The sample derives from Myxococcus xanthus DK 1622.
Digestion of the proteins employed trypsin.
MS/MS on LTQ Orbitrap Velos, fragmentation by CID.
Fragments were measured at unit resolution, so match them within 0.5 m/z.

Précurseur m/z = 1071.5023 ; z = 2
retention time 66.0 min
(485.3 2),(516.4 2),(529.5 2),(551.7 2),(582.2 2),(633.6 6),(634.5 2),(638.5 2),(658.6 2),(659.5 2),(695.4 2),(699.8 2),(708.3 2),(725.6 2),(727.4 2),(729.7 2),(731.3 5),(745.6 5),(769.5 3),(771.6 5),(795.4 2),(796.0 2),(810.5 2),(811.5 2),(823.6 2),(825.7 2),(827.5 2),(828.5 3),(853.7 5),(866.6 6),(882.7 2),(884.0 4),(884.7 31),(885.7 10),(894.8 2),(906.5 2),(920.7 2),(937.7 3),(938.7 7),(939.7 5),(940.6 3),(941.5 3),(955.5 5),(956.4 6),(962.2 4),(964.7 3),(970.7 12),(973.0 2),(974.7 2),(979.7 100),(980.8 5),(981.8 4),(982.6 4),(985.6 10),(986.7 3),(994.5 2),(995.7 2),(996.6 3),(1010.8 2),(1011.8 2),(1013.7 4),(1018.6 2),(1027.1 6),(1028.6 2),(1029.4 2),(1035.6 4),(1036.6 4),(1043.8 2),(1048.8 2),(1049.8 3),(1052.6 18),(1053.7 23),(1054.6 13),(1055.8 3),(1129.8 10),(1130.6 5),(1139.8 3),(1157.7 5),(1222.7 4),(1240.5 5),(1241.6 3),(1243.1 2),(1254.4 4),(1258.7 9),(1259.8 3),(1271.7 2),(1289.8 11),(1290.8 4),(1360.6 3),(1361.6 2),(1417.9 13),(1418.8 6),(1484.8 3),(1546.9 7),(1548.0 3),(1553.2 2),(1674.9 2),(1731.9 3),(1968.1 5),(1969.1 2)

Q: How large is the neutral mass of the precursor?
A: Subtract 1.00728 from the m/z and multiply the result by 2: 2140.990 Da.

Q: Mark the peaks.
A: y4 529.5 | y5 +E 658.6 | y7 +PE 884.7 | y10 +GST 1129.8 | y11 +C(cam) 1289.8 | y13 +GA 1417.9 | y14 +E 1546.9 | y15 +Q 1674.9 | y16 +G 1731.9 | y18^2+ +PE 979.7 | b7 725.6 | b9 +GA 853.7 | b10 +C(cam) 1013.7 | b12 +GS 1157.7 | b13 +T 1258.7 | b15 +PE 1484.8 | b19 1968.1 | y6-18 769.5 | y18-18^2+ 970.7 | b10-17 996.6 | b11-18 1052.6 | b11-17 1053.7 | y8 or a10 985.6 | y7 isotope 885.7 | b11-17 isotope 1054.6 | y10 isotope 1130.6 | b13 isotope 1259.8 | y11 isotope 1290.8 | y13 isotope 1418.8 | y14 isotope 1548.0 | b19 isotope 1969.1

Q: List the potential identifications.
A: ALPEGQEGAC(cam)GSTPEEQLLR
Confidence: 99%

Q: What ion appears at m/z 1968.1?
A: The peak at m/z 1968.1 is the ion b19, which here means the first 19 residues (ALPEGQEGACGSTPEEQLL), charge 1+.

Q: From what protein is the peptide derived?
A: TonB-dependent receptor (MXAN_1450, Q1DCB6), residues 555 to 574.

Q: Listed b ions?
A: b7, b9, b10, b12, b13, b15 and b19.